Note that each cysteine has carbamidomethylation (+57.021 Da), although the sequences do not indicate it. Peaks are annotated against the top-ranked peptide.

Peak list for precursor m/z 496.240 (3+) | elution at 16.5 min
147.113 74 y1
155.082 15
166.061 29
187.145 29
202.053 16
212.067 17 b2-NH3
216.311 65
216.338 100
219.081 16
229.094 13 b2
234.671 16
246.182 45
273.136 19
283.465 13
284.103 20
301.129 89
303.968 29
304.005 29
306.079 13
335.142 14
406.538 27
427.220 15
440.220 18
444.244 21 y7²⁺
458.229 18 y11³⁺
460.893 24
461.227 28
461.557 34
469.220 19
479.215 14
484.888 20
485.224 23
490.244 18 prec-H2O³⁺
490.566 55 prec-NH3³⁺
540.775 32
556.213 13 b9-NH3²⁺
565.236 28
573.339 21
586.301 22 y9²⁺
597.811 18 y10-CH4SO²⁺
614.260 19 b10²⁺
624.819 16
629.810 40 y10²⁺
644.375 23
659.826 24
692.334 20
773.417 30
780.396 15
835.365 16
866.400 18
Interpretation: NNSHM[Oxidation]NREEVIK (fairly high, 90%)
Modified residues: oxidation on M5
Formula: C59H99N21O22S
Monoisotopic mass: 1485.6994 Da
Share of listed intensity explained: 24%
Bond coverage: 6 of 11
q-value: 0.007
Protein match: THUMP domain-containing protein 1 (THUMPD1, Q24K03)
Position in protein: 204-215
Organism: Bos taurus
Neutral mass: 1485.698 Da

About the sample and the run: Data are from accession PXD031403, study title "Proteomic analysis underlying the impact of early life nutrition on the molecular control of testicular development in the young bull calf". The sample derives from Bos taurus. Conditions of this sample: material: testes parenchyma. Digestion enzyme: trypsin. How were the spectra acquired? On Q Exactive, using HCD.